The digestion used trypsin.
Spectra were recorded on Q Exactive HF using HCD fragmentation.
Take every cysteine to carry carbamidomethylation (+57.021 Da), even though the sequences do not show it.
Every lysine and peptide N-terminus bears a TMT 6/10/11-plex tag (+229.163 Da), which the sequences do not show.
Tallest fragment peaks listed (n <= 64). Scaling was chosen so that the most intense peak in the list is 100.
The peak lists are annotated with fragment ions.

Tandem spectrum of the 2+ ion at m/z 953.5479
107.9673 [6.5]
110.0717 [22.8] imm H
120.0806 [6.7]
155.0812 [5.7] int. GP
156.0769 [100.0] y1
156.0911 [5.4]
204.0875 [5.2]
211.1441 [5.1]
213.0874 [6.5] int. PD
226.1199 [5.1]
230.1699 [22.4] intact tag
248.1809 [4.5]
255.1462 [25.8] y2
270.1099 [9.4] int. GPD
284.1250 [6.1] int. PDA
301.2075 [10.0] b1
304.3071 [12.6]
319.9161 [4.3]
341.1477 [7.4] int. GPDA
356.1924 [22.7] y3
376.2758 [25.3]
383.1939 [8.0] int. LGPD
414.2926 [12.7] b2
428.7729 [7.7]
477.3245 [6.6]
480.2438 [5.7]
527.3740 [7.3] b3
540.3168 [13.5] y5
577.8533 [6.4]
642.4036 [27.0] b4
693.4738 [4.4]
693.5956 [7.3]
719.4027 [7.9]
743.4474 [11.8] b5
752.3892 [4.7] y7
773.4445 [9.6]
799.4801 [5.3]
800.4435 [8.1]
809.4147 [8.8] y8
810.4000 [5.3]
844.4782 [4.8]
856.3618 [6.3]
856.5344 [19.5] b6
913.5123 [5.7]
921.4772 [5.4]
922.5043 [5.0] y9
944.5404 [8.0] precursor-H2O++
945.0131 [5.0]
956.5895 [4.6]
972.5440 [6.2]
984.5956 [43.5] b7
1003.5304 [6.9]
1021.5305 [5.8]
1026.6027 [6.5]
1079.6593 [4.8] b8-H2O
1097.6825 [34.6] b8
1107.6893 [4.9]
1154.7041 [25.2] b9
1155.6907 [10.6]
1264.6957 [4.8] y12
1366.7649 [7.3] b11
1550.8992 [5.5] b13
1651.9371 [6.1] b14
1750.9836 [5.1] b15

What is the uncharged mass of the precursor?
The calculation (m/z − 1.00728) × 2 returns 1905.081 Da.

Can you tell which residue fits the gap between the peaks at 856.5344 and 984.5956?
The peaks are 128.0612 apart, matching glutamine (Q) with residue mass 128.0586.

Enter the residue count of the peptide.
16 residues.

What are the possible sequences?
  ALLDTLQLGPDALTVH - 0.99

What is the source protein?
Glucosidase II alpha subunit (Ganab, D3ZAN3), residues 62 to 77.